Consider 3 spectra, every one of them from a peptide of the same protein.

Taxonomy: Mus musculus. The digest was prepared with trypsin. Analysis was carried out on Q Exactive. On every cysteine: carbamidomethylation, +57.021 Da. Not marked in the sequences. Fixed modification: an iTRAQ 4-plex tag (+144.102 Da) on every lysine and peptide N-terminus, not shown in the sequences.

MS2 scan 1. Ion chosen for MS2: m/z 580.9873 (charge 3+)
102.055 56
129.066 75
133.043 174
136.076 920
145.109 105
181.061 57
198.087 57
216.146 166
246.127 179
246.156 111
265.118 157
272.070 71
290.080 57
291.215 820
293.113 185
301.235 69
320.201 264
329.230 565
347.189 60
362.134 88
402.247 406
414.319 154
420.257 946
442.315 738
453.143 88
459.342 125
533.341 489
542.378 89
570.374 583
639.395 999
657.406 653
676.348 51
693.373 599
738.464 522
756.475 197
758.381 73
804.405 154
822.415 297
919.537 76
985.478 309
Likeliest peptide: AILQSVYECIEK
Certainty: 99%
Other possibilities: -
Ions assigned: b5-H2O = 639.395, y2 = 420.257, immonium Y = 136.076, y1 = 291.215, b3 = 442.315, b5 = 657.406, y4 = 693.373, b4 = 570.374, b2 = 329.230, b6-H2O = 738.464, y3 = 533.341, y2-H2O = 402.247, y6 = 985.478, y5 = 822.415, b6 = 756.475, internal YE = 293.113, immonium C(cam) = 133.043, b1 = 216.146, internal YE-CO = 265.118, y5-H2O = 804.405, a3 = 414.319, tag ion = 145.109, a4 = 542.378, internal YEC = 453.143, b7 = 919.537, internal EC-H2O = 272.070, a2 = 301.235, y4(2+) = 347.189, internal EC = 290.080, immonium E = 102.055, y4-NH3 = 676.348

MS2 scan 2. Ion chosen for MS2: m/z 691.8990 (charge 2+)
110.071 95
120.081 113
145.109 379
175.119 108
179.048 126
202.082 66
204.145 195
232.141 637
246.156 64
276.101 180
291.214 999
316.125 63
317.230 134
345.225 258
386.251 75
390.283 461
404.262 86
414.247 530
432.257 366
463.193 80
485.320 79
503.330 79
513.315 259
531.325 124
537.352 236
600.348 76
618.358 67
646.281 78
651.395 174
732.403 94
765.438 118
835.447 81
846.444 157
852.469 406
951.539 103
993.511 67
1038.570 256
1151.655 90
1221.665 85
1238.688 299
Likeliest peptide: SISVSNNFVK
Certainty: 99%
Other possibilities: -
Ions assigned: y1 = 291.214, b1 = 232.141, b3-H2O = 414.247, y2 = 390.283, y6 = 852.469, tag ion = 145.109, b3 = 432.257, b4-H2O = 513.315, b2 = 345.225, y8 = 1038.570, y3 = 537.352, a1 = 204.145, y4 = 651.395, b7 = 846.444, a2 = 317.230, b4 = 531.325, y5 = 765.438, immonium F = 120.081, y7 = 951.539, b6 = 732.403, y9 = 1151.655, a3 = 404.262, y6-NH3 = 835.447, internal SNNF = 463.193, a4 = 503.330, b5-H2O = 600.348, b5 = 618.358, b8 = 993.511, internal SN = 202.082, internal SNN = 316.125

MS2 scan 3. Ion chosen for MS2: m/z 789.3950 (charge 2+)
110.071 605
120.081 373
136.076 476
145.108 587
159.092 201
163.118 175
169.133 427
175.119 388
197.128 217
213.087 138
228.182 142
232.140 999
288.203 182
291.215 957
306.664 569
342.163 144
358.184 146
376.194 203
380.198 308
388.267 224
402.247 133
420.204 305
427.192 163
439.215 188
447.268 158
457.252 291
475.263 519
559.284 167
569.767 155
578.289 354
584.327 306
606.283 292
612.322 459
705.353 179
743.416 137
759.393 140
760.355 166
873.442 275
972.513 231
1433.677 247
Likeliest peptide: SMGWVLTQSPDGR
Certainty: 99%
Other possibilities: -
Ions assigned: b1 = 232.140, tag ion = 145.108, y1 = 175.119, a4 = 578.289, b3 = 420.204, b4 = 606.283, y8 = 873.442, y9 = 972.513, immonium W = 159.092, b5 = 705.353, y7 = 760.355, y4-NH3 = 427.192

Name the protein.
glycerol kinase (Gykl1, Q8C635).

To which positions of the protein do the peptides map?
AILQSVYECIEK (59-70), SISVSNNFVK (129-138), SMGWVLTQSPDGR (510-522).

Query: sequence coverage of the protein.
Out of 549 residues, 35; that is 6%.